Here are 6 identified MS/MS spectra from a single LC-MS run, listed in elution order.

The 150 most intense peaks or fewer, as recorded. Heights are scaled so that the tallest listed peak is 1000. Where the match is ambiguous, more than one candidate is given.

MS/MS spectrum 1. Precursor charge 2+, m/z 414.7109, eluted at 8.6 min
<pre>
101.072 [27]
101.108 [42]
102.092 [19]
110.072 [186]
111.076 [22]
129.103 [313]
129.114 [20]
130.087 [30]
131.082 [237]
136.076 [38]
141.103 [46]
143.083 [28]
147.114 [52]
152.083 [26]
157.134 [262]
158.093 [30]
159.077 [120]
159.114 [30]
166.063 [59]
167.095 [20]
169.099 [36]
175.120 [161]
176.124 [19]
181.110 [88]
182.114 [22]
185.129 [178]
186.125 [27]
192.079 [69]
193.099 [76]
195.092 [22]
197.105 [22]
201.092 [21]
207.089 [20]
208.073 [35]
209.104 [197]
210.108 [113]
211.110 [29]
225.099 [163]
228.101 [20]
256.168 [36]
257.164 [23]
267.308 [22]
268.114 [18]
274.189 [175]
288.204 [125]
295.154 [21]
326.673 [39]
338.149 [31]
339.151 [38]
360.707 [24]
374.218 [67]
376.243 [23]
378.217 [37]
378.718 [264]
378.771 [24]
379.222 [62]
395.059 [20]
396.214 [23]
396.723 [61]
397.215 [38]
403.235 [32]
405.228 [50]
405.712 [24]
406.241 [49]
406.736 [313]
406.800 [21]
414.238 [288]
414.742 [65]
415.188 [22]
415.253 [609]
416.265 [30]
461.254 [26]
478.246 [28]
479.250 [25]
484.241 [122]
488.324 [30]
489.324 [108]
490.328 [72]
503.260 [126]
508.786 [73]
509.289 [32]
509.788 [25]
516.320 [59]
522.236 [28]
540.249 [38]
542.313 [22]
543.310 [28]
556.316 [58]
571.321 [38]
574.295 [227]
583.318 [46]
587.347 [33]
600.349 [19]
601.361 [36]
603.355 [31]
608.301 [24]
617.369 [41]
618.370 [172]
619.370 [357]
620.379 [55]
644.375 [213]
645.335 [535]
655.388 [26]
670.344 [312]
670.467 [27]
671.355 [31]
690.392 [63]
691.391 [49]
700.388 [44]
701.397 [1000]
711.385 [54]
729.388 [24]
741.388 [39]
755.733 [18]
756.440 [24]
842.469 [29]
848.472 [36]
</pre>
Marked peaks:
101.108	K immonium
129.103	y1-H2O
130.087	y1-NH3
131.082	a2
136.076	Y immonium
147.114	y1
159.077	b2
228.101	b3-H2O
326.673	y6-H2O 2+
397.215	y3
405.712	precursor-H2O 2+
484.241	y4
583.318	y5
670.344	y6
741.388	y7
Candidate: SASVSSYK
Confidence in the match: strong
Mods: none; Share of listed intensity explained: 15%; Bond coverage: 6 of 7; Protein's organism: Methanococcus maripaludis; Observed mass: 827.407 Da
Probable second peptide in the scan: KGGALEVR, 2+, precursor 415.25. Ions: y1 175.120, b2 186.125, y2 274.189, y3 403.235, y4 516.320, b6 556.316, y6 644.375, b7 655.388, y7 701.397

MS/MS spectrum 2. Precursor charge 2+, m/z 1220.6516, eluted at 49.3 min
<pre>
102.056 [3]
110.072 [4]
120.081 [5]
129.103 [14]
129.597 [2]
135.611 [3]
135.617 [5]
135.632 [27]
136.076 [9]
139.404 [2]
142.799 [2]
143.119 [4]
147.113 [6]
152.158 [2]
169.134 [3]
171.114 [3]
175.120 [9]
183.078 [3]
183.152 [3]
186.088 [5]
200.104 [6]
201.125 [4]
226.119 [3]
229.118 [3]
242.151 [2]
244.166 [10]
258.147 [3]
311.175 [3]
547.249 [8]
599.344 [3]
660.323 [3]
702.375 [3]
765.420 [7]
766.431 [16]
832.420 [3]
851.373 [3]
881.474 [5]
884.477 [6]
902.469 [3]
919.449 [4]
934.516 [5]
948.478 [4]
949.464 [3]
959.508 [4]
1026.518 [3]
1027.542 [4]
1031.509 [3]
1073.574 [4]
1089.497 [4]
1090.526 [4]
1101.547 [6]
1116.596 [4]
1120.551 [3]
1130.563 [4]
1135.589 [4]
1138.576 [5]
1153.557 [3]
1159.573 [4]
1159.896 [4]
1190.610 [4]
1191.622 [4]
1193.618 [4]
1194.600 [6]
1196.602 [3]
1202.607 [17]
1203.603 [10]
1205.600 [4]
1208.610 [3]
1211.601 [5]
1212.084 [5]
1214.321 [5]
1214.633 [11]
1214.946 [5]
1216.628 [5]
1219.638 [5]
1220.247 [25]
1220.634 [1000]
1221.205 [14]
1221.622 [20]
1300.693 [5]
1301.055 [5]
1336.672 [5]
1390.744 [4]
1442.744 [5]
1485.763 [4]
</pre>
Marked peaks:
102.056	E immonium
175.120	y1
547.249	y5
660.323	y6
884.477	b9
902.469	y8
1101.547	y10
1196.602	y11-H2O
1208.610	b12-H2O
1214.633	y11
1220.634	precursor 2+
1442.744	y13
Candidate: SVLNAVSNVNDIIAQELIGEDAR
Confidence in the match: strong
Mods: none; Share of listed intensity explained: 72%; Bond coverage: 8 of 22; Protein's organism: Methanococcus maripaludis; Observed mass: 2439.289 Da

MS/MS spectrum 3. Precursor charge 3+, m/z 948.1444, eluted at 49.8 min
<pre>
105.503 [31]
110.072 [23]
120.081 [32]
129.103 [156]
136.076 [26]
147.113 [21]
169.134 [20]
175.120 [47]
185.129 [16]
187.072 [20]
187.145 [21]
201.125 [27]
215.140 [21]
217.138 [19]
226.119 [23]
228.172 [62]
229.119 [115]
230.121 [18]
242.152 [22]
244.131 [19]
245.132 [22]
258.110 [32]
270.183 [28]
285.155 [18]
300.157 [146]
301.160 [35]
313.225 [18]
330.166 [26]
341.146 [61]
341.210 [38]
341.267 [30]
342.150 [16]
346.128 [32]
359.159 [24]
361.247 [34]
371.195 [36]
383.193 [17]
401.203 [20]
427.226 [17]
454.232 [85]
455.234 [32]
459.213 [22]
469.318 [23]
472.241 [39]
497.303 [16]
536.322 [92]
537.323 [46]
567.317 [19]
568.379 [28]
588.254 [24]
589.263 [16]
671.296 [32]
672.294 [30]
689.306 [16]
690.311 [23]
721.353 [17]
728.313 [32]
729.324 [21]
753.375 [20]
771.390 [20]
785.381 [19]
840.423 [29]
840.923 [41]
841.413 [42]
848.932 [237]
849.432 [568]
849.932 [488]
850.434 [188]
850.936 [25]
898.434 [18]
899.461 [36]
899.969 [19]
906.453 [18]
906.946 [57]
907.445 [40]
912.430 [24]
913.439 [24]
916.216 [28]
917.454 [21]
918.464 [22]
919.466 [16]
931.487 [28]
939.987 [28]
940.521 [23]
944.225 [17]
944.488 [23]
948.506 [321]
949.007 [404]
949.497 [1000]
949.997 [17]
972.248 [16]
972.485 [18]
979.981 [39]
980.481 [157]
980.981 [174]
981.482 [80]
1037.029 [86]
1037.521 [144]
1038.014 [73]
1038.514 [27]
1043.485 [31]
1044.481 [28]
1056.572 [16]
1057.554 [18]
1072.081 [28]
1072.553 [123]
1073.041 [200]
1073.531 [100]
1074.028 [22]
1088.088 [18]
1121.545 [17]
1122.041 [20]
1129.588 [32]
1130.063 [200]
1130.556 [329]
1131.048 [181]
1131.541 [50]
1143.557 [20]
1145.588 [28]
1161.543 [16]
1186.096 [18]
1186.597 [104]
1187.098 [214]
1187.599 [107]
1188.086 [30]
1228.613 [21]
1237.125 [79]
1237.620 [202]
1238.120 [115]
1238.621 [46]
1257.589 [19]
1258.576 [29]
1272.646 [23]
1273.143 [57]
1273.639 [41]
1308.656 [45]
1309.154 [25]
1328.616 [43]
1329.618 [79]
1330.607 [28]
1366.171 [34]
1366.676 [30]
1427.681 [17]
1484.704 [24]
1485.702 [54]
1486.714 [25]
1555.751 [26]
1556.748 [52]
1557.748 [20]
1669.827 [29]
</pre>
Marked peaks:
110.072	H immonium
120.081	F immonium
136.076	Y immonium
175.120	y1
201.125	a2
229.119	b2
230.121	b2 iso1
300.157	b3
301.160	b3 iso1
371.195	b4
454.232	b5-H2O
455.234	b5-H2O iso1
472.241	b5
536.322	y4
537.323	y4 iso1
567.317	b6-H2O
753.375	b8-H2O
771.390	b8
840.423	y13-NH3 2+
840.923	y13-NH3 2+ iso1
848.932	y13 2+
906.453	y14 2+
917.454	y7
918.464	y7 iso1
919.466	y7 iso2
979.981	y15 2+
1186.096	y19 2+
Candidate: IDAATLDALFDPSYYLRHEDTIFR
Confidence in the match: strong
Mods: none; Share of listed intensity explained: 13%; Bond coverage: 11 of 23; Protein's organism: Nitratidesulfovibrio vulgaris; Observed mass: 2841.411 Da

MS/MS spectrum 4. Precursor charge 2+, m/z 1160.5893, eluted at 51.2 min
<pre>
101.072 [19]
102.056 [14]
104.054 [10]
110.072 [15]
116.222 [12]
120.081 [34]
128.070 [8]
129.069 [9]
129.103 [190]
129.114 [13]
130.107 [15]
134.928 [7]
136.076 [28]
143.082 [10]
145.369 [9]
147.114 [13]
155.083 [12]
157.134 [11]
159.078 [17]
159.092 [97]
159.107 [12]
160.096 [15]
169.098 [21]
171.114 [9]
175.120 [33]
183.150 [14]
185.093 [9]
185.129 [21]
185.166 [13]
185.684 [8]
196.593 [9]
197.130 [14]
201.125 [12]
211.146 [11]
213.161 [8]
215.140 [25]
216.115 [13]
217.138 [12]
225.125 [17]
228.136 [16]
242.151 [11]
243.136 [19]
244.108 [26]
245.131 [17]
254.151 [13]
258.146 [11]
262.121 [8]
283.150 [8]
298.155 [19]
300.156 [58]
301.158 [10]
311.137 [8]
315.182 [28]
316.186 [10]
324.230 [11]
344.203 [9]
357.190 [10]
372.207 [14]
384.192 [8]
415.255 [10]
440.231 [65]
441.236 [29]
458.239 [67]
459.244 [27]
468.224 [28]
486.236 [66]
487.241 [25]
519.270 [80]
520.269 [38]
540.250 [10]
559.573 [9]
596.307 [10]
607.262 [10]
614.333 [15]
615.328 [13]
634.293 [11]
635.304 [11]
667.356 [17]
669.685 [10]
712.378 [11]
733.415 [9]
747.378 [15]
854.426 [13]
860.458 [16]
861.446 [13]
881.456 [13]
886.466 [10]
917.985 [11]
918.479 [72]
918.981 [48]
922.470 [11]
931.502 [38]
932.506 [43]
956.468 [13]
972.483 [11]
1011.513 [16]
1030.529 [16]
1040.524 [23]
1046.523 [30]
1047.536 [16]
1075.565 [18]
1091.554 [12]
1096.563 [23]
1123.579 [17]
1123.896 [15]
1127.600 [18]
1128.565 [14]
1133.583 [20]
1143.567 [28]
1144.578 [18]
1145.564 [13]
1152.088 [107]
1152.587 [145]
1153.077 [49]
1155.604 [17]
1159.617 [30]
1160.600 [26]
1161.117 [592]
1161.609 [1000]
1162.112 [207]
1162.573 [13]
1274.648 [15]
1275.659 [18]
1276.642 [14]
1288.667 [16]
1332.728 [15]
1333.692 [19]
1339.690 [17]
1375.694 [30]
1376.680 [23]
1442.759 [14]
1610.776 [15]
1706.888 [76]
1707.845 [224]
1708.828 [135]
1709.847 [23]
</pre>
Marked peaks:
102.056	a1
120.081	F immonium
129.114	R immonium
159.092	W immonium
160.096	W immonium iso1
175.120	y1
215.140	a2
225.125	b2-H2O
243.136	b2
300.156	b3
301.158	b3 iso1
372.207	int(GWK)
458.239	a4
459.244	a4 iso1
468.224	b4-H2O
486.236	b4
487.241	b4 iso1
519.270	y4
520.269	y4 iso1
614.333	b5
634.293	y5
747.378	y6
860.458	y7
917.985	y16 2+
931.502	y8
932.506	y8 iso1
1030.529	y18-H2O 2+
1046.523	b9
1143.567	b10-H2O
1144.578	b10-H2O iso1
1152.088	precursor-NH3 2+
1152.587	precursor-NH3 2+ iso1
1274.648	b11
1275.659	b11 iso1
1375.694	y12
Candidate: ELGWKPSFTDIDAIIDSAWR
Confidence in the match: very strong
Mods: none; Share of listed intensity explained: 24%; Bond coverage: 13 of 19; Protein's organism: Nitratidesulfovibrio vulgaris; Observed mass: 2319.164 Da

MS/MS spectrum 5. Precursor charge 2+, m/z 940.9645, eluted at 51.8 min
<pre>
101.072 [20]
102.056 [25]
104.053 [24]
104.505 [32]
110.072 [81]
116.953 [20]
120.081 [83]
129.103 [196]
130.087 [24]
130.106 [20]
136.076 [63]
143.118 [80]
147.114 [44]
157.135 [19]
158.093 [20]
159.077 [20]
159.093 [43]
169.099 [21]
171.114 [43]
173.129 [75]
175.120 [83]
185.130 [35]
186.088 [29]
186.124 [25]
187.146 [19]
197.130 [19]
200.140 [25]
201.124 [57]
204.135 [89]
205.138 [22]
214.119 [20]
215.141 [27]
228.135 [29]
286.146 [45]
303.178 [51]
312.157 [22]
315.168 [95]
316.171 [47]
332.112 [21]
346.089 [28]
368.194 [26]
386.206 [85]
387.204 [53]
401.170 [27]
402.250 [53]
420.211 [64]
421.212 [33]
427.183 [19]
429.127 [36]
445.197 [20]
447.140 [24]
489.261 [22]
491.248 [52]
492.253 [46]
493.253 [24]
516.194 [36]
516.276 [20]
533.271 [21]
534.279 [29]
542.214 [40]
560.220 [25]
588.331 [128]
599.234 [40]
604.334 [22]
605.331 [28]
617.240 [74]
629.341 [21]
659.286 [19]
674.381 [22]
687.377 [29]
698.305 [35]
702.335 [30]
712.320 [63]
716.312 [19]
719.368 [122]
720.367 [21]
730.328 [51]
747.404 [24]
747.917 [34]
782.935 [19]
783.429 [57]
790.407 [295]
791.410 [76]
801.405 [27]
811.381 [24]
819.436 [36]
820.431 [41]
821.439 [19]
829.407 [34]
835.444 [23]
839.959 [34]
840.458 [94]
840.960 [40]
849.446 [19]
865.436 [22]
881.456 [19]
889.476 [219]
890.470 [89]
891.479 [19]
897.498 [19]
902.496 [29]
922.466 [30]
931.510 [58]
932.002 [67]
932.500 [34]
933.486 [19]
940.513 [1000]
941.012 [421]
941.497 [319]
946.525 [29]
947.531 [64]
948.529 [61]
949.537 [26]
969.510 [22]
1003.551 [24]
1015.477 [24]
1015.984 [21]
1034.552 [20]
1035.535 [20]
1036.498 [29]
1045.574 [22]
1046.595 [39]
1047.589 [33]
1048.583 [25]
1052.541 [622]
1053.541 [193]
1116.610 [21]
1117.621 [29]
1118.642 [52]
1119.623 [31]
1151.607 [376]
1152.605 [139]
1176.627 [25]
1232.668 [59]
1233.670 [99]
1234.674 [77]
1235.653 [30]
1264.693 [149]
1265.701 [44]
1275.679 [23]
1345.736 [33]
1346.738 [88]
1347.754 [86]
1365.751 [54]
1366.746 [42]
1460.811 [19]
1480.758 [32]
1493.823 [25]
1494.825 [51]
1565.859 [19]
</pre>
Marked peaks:
101.072	Q immonium
104.053	M immonium
136.076	Y immonium
143.118	a2
158.093	y1-NH3
159.093	W immonium
171.114	b2
175.120	y1
187.146	int(TL-CO)
197.130	int(TL-H2O)
200.140	int(VQ-CO)
215.141	int(TL)
228.135	int(VQ)
286.146	b3
303.178	y2
332.112	int(DDT)
346.089	int(DDD)
401.170	b4
402.250	y3
445.197	int(DDTL)
447.140	int(DDDT)
516.194	b5
588.331	y4
599.234	b6-H2O
617.240	b6
702.335	y5-NH3
712.320	b7-H2O
719.368	y5
720.367	y5 iso1
730.328	b7
790.407	y6
791.410	y6 iso1
801.405	a8
811.381	b8-H2O
829.407	b8
889.476	y7
1052.541	y8
1053.541	y8 iso1
1151.607	y9
1152.605	y9 iso1
1264.693	y10
1265.701	y10 iso1
1365.751	y11
1366.746	y11 iso1
1480.758	y12
Candidate: GLDDDTLVYVAMWVQR
Confidence in the match: strong
Mods: none; Share of listed intensity explained: 39%; Bond coverage: 14 of 15; Protein's organism: Nitratidesulfovibrio vulgaris; Observed mass: 1879.914 Da

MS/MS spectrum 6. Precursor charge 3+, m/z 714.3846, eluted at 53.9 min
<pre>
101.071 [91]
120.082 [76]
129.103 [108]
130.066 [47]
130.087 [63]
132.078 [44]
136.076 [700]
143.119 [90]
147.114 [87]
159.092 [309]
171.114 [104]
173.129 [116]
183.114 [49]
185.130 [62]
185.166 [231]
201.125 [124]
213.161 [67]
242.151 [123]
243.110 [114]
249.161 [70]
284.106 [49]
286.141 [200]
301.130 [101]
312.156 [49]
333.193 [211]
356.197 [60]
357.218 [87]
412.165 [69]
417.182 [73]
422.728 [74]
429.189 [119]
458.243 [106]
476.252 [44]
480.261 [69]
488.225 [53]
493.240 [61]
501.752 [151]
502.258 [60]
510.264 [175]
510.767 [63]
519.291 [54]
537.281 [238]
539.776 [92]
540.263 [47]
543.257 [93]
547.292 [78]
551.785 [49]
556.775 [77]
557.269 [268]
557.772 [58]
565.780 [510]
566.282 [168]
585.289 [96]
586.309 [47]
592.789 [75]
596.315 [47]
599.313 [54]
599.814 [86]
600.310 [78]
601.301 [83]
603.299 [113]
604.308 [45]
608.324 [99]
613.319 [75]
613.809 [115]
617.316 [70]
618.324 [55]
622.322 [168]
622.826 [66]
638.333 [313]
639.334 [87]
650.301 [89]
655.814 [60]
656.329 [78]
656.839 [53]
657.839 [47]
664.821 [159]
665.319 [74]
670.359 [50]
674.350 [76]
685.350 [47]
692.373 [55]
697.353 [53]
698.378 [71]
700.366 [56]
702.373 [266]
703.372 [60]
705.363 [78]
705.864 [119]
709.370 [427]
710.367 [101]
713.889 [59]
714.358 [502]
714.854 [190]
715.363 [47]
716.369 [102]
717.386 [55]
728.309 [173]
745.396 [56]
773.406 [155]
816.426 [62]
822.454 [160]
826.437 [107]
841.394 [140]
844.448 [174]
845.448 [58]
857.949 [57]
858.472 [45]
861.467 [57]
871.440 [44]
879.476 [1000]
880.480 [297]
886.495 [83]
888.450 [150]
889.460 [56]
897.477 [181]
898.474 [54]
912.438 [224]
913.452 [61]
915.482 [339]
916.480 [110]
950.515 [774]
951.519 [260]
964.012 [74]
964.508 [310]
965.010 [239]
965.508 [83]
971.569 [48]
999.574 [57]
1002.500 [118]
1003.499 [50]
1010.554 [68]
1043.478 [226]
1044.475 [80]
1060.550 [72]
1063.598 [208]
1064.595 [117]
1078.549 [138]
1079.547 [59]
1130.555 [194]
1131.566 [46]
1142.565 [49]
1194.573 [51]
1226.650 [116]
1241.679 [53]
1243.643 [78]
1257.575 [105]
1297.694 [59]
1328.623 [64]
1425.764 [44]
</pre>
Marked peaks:
120.082	F immonium
129.103	y1-H2O
130.087	y1-NH3
136.076	Y immonium
143.119	int(LG-CO)
147.114	y1
159.092	W immonium
171.114	int(LG)
173.129	a2
183.114	b2-H2O
185.130	int(AL)
201.125	b2
242.151	int(ALG)
312.156	b3-H2O
333.193	y2
480.261	y3
537.281	y4
585.289	b6-H2O
603.299	b6
638.333	y5
639.334	y5 iso1
698.378	b7-H2O
709.370	y6
710.367	y6 iso1
773.406	b8
822.454	y7
826.437	b9-H2O
844.448	b9
845.448	b9 iso1
861.467	y8-H2O
879.476	y8
880.480	y8 iso1
897.477	b10-H2O
898.474	b10-H2O iso1
915.482	b10
916.480	b10 iso1
950.515	y9
951.519	y9 iso1
1060.550	b11-H2O
1063.598	y10
1064.595	y10 iso1
1078.549	b11
1079.547	b11 iso1
1226.650	y11
1297.694	y12
1425.764	y14
Candidate: VTETTALGAAYLAGLATGFWK
Confidence in the match: very strong
Mods: none; Share of listed intensity explained: 45%; Bond coverage: 16 of 20; Protein's organism: Nitratidesulfovibrio vulgaris; Observed mass: 2140.132 Da

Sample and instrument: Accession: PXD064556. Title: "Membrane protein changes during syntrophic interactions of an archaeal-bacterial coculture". Species listed for the study: Nitratidesulfovibrio vulgaris str. Hildenborough and Methanococcus maripaludis S2. The sample: material: whole cells; medium: CCMA medium, anaerobic, 37 °C; time: stationary phase. enzyme=trypsin. Mass spectrometer: Orbitrap Exploris 480. Fragmentation method: HCD.